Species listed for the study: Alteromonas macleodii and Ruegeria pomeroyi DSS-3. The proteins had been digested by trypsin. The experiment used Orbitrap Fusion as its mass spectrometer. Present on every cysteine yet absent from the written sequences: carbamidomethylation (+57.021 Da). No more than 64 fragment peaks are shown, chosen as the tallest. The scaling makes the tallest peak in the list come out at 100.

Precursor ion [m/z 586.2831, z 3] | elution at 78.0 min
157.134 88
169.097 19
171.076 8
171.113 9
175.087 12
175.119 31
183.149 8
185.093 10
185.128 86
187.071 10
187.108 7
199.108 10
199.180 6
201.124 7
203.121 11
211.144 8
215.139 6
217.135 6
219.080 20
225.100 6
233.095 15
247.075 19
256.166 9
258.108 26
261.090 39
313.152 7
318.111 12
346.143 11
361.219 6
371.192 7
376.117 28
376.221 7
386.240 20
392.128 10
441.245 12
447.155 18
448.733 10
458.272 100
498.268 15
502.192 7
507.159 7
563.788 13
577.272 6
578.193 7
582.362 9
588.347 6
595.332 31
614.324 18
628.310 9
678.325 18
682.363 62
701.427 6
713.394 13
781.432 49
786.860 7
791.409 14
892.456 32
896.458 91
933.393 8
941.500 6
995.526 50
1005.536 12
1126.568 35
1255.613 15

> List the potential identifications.
LAADMEMVDVSHPSVR (0.99)

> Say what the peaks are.
157.134 a2, 169.097 int(VS-H2O), 175.119 y1, 185.093 int(PS), 185.128 b2, 187.071 int(AD), 187.108 int(VS), 219.080 int(DM-CO), 225.100 int(SH), 233.095 int(ME-CO), 247.075 int(DM), 256.166 b3, 258.108 int(AAD), 261.090 int(ME), 318.111 int(ADM), 346.143 int(MVD), 361.219 y3, 371.192 b4, 376.117 int(DME), 392.128 int(MEM), 441.245 y4-NH3, 447.155 int(ADME), 448.733 y8++, 458.272 y4, 498.268 y9++, 507.159 int(DMEM), 563.788 y10++, 595.332 y5, 628.310 y11++, 682.363 y6, 781.432 y7, 786.860 y14++, 896.458 y8, 995.526 y9, 1126.568 y10, 1255.613 y11